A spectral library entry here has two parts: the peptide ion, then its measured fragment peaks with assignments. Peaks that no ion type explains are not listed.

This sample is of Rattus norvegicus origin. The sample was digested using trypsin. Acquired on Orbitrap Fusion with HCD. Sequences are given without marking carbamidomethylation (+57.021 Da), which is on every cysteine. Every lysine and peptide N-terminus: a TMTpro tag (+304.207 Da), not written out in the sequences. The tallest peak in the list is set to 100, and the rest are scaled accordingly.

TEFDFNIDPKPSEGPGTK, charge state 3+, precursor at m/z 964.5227
120.081 = 15 F immonium, 305.215 = 81 cleaved tag, 406.262 = 42 b1, 451.320 = 82 y1, 502.367 = 31 int. PK-CO, 507.311 = 10 a2, 530.363 = 52 int. PK, 535.305 = 41 b2
552.368 = 14 y2, 645.389 = 9 int. DPK, 682.373 = 22 b3, 706.442 = 46 y4, 763.464 = 56 y5, 797.400 = 59 b4, 803.477 = 73 y10^2, 803.978 = 91 y10^2 iso1
843.489 = 16 int. PKPSE, 892.505 = 13 y6, 908.492 = 9 b10^2, 944.468 = 17 b5, 979.538 = 11 y7, 1058.511 = 38 b6, 1058.580 = 10 y8-H2O, 1076.591 = 100 y8
1171.597 = 21 b7, 1269.607 = 13 b8-NH3, 1286.622 = 69 b8, 1287.626 = 90 b8 iso1, 1605.949 = 8 y10
Est. probability: 0.99

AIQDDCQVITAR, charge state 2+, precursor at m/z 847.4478
158.092 = 11 y1-NH3, 175.119 = 66 y1, 229.129 = 11 y2-NH3, 246.156 = 15 y2, 289.096 = 9 int. CQ, 305.214 = 43 cleaved tag, 330.177 = 10 y3-NH3, 347.203 = 18 y3
348.256 = 37 a1, 359.120 = 9 int. QDD, 376.251 = 100 b1, 388.165 = 14 int. CQV, 391.091 = 9 int. DDC, 404.123 = 14 int. DCQ, 424.227 = 11 y7^2, 443.261 = 9 y4-NH3
460.287 = 19 y4, 489.335 = 43 b2, 503.192 = 8 int. DCQV, 519.150 = 14 int. QDDC, 559.355 = 12 y5, 617.393 = 28 b3, 687.414 = 12 y6, 732.420 = 27 b4
838.936 = 8 precursor-NH3^2, 962.471 = 92 y8, 1007.476 = 10 b6, 1077.494 = 15 y9, 1135.535 = 27 b7, 1187.547 = 8 y10-H2O, 1205.554 = 28 y10, 1234.604 = 17 b8
1318.636 = 30 y11
Est. probability: 0.99

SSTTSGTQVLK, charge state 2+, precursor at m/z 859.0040
305.215 = 36 cleaved tag, 392.247 = 29 b1, 451.284 = 7 a2, 451.320 = 100 y1, 479.278 = 16 b2, 564.404 = 53 y2, 580.326 = 16 b3, 663.472 = 23 y3
681.374 = 21 b4, 768.406 = 22 b5, 774.505 = 7 y4-NH3, 791.531 = 10 y4, 825.427 = 15 b6, 849.997 = 10 precursor-H2O^2, 892.578 = 6 y5, 908.463 = 8 b7-H2O
926.476 = 23 b7, 949.601 = 14 y6, 1036.522 = 7 b8-H2O, 1036.632 = 10 y7, 1054.533 = 51 b8, 1125.608 = 7 a9, 1137.679 = 8 y8, 1153.601 = 45 b9
1266.684 = 16 b10, 1325.760 = 6 y10
Est. probability: 0.99

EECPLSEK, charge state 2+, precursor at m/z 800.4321
211.144 = 7 int. PL, 305.214 = 58 cleaved tag, 371.175 = 10 int. CPL, 406.262 = 23 a1, 434.257 = 72 b1, 451.320 = 100 y1, 535.305 = 12 a2, 563.299 = 44 b2
580.362 = 30 y2, 667.394 = 63 y3, 695.335 = 37 a3, 723.330 = 73 b3, 791.426 = 8 precursor-H2O^2, 820.383 = 13 b4, 877.531 = 72 y5, 905.471 = 13 a5
933.467 = 38 b5, 1020.499 = 19 b6, 1037.561 = 18 y6, 1131.528 = 8 b7-H2O, 1149.542 = 18 b7, 1166.603 = 14 y7
Est. probability: 0.99